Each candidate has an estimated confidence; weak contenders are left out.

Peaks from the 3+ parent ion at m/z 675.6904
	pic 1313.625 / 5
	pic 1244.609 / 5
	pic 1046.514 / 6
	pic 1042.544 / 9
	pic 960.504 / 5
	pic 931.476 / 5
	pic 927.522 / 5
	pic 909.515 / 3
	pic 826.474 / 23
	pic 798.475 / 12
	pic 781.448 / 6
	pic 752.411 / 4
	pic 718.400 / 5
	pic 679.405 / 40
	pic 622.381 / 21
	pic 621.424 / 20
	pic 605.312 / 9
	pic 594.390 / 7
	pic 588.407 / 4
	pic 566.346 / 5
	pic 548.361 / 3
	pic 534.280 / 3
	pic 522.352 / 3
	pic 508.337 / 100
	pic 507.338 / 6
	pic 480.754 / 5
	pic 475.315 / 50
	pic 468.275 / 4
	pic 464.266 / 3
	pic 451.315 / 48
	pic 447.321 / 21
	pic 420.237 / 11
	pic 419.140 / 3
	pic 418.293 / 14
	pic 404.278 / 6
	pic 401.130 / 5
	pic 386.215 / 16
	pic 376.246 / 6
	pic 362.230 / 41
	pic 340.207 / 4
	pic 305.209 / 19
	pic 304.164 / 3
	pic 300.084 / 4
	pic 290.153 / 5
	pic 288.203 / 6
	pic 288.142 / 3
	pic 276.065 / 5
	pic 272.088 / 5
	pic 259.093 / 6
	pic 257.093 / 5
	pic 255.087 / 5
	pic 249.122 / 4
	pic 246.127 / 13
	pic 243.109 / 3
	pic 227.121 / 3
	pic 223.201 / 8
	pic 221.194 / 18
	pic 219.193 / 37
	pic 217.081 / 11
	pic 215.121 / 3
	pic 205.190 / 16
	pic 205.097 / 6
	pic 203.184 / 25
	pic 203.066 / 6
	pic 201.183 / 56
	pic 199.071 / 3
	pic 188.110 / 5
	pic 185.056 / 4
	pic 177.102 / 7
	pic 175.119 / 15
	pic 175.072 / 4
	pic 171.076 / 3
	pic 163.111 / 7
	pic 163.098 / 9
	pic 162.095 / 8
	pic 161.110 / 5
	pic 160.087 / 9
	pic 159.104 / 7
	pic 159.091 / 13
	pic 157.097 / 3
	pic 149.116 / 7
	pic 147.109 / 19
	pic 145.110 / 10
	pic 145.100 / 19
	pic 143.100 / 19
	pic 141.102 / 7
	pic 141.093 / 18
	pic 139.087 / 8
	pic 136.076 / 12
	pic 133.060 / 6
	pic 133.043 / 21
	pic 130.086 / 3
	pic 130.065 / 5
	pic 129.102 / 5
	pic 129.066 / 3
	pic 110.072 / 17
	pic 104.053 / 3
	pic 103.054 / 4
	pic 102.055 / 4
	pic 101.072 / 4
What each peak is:
508.337  y(2)
475.315  b(2)
451.315  y(1)
362.230  b(1)
679.405  b(4)
826.474  b(5)
622.381  b(3)
133.043  imm C(cam)
447.321  a(2)
621.424  y(3)
305.209  cleaved tag
798.475  a(5)
1042.544  b(7)
594.390  a(3)
781.448  y(4)
1244.609  b(9)
927.522  b(6)
419.140  int(TDSD)
909.515  b(6)-18
Match: (itraq8)-GIFGFTDSDC(cam)IGK(itraq8)
Estimated probability: 99%
Modified residues: an iTRAQ 8-plex tag on the N-terminus, carbamidomethylation on C10 and an iTRAQ 8-plex tag on K13 | Mass error: -0.2 ppm | Explained intensity: 41% | Bonds covered: 11 of 12 | Protein match: Tryptophan--tRNA ligase, cytoplasmic (WARS1, P23381) | Position in protein: 265-277 | Species: Homo sapiens | Observed mass: 2024.049 Da | Order not shown by the fragments: S8-D9

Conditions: organism=Homo sapiens. Recorded for this sample: material: uterosacral ligament connective tissue. The peptides result from digestion with trypsin. For these measurements the instrument was Q Exactive.